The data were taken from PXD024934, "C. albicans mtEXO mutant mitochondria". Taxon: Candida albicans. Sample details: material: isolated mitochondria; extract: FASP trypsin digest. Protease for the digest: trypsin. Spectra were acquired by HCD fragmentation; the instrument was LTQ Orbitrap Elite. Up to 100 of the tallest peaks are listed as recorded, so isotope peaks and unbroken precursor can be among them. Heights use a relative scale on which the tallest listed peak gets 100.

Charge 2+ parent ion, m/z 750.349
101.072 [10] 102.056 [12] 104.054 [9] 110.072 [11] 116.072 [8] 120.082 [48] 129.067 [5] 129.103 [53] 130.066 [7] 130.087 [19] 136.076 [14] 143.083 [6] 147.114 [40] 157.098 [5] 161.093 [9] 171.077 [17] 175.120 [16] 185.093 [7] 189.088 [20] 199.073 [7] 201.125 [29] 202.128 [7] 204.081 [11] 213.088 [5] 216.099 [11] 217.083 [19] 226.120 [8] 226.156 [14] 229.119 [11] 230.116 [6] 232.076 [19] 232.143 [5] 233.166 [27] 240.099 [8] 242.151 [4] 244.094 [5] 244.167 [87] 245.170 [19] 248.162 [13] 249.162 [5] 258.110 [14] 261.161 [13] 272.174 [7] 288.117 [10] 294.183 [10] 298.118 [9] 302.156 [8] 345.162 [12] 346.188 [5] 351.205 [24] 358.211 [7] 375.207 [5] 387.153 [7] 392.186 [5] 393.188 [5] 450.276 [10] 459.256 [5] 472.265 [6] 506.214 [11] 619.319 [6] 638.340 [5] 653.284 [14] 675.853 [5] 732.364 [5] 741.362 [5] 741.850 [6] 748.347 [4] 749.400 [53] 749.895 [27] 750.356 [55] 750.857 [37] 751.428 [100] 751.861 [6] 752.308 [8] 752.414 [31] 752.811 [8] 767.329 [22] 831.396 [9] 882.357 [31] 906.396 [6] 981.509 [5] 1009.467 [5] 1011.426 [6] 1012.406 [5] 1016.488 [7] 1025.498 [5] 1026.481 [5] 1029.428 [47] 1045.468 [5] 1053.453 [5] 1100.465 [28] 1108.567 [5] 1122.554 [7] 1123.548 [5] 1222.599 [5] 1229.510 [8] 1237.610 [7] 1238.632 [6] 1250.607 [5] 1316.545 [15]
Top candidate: [-17.0265]-QWENKEETPMPK 0.99
Intensity explained: 21%; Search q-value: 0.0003; Protein match: NADH-ubiquinone oxidoreductase (CAALFM_CR02620CA, Q5A222); Organism: Candida albicans; Order taken from the database: Q1-W2, E3-K5, E6-T8
Explained peaks:
244.167,y(2)+
129.103,y(1)-H2O+
147.114,y(1)+
130.087,y(1)-NH3+
245.170,y(2)+ isotope
226.156,y(2)-H2O+
102.056,Imm-E
506.214,b(8)-NH3++
101.072,Imm-Q
831.396,y(7)+
298.118,b(2)+
104.054,Imm-M
472.265,y(4)+
375.207,y(3)+